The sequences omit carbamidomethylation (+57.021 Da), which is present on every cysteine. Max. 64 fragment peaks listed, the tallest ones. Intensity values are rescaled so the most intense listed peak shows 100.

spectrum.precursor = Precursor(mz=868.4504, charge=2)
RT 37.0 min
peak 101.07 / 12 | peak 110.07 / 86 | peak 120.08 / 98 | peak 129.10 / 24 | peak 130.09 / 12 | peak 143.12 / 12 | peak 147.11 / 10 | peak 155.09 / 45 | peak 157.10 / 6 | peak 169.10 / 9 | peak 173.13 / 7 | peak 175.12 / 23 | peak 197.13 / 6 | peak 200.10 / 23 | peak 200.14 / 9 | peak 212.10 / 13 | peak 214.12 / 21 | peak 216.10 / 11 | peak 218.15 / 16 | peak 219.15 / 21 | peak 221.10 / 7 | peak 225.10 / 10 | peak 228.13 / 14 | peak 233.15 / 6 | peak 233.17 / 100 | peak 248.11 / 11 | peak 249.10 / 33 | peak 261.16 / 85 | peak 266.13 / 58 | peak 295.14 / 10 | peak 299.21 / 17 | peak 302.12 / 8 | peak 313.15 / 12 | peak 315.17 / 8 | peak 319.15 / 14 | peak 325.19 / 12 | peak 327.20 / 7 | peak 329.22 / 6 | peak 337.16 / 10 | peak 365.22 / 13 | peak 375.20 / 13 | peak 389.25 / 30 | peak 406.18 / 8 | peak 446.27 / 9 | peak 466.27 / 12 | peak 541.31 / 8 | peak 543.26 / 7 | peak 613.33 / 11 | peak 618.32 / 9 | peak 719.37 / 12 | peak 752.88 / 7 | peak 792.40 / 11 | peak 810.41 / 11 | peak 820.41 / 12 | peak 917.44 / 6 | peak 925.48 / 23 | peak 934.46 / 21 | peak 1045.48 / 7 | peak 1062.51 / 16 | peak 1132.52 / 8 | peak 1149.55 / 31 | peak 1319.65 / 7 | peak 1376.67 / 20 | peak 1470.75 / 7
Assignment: IFVGGLSQNTTNDTLR
Estimated probability: 0.99
PTMs: none | Elemental formula: C74H122N22O26 | Monoisotopic mass: 1734.8901 Da | Intensity explained: 49% | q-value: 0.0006 | Observed mass: 1734.886 Da | Residues the ladder does not order: I1-F2, G5-L6, N12-D13, T14-L15
Interpreted peaks:
175.12: y1
389.25: y3
618.32: y5
719.37: y6
820.41: y7
934.46: y8
1062.51: y9
1149.55: y10
1319.65: y12
1376.67: y13
261.16: b2
917.44: y8-NH3
1045.48: y9-NH3
1132.52: y10-NH3
233.17: a2
129.10: internal VG-CO
157.10: internal VG
214.12: internal VGG
216.10: internal SQ
228.13: internal GGL
315.17: internal GGLS
327.20: internal VGGL
101.07: imm(Q)
120.08: imm(F)

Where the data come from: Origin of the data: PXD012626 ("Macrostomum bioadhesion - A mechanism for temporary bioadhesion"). The sample was prepared from Macrostomum lignano. Enzymatic digestion was performed using trypsin. Note that the data were acquired on Q Exactive with HCD fragmentation.